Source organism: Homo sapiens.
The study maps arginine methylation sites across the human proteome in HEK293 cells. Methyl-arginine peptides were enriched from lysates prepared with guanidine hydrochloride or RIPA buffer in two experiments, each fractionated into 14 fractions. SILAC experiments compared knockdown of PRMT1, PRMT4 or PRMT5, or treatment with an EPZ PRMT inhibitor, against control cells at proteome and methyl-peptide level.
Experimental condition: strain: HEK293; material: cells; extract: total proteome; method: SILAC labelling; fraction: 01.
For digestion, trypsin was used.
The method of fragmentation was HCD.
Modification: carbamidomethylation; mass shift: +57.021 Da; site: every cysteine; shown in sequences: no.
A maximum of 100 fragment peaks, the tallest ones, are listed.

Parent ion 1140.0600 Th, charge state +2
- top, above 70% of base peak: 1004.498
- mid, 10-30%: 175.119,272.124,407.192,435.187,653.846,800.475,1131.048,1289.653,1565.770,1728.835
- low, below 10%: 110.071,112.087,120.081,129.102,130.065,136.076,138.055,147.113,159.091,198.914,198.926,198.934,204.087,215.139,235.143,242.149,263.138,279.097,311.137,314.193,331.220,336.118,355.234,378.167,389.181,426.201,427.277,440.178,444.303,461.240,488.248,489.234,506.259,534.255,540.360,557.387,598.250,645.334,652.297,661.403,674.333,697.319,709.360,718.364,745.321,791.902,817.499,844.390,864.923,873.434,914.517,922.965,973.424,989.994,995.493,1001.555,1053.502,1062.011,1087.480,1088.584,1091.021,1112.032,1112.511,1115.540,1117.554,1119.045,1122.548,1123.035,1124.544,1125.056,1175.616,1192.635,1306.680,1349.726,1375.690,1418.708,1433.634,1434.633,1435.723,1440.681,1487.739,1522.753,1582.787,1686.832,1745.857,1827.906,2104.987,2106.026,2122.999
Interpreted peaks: Imm-R-NH3 (112.09) | Imm-F (120.08) | a2 (129.10) | Imm-Y (136.08) | y1 (175.12) | internal YV-CO (235.14) | internal YV (263.14) | b3 (272.12) | internal DY (279.10) | internal YF (311.14) | y2-NH3 (314.19) | y2 (331.22) | internal GDY (336.12) | internal DYV (378.17) | a4 (407.19) | internal YVY (426.20) | y3-NH3 (427.28) | b4 (435.19) | internal YFE (440.18) | y3 (444.30) | internal NPYL (488.25) | a5 (506.26) | b5 (534.26) | y4-NH3 (540.36) | y4 (557.39) | y11-NH3^2+ (645.33) | y11^2+ (653.85) | b6 (697.32) | y12-H2O^2+ (709.36) | y12^2+ (718.36) | y13^2+ (791.90) | y6-NH3 (800.48) | y6 (817.50) | b7 (844.39) | y14-NH3^2+ (864.92) | y14^2+ (873.43) | y7-NH3 (914.52) | y15^2+ (922.97) | b8 (973.42) | y16-H2O^2+ (995.49) | y8-NH3 (1001.56) | y16^2+ (1004.50) | y17-NH3^2+ (1053.50) | y17^2+ (1062.01) | b9 (1087.48) | y9-NH3 (1088.58) | p-H2O^2+ (1131.05) | y10-NH3 (1175.62) | y10 (1192.64) | y11-NH3 (1289.65) | y11 (1306.68) | y12-NH3 (1418.71) | y12 (1435.72) | y13-NH3 (1565.77) | y13 (1582.79) | y14-NH3 (1728.84) | y14 (1745.86) | y15-NH3 (1827.91) | b18 (2104.99) | y17 (2123.00)
Peptide: VGDYVYFENSSSNPYLIRR
Match confidence: 99%
Modifications: none | Share of listed intensity explained: 84% | Precursor neutral mass: 2278.105 Da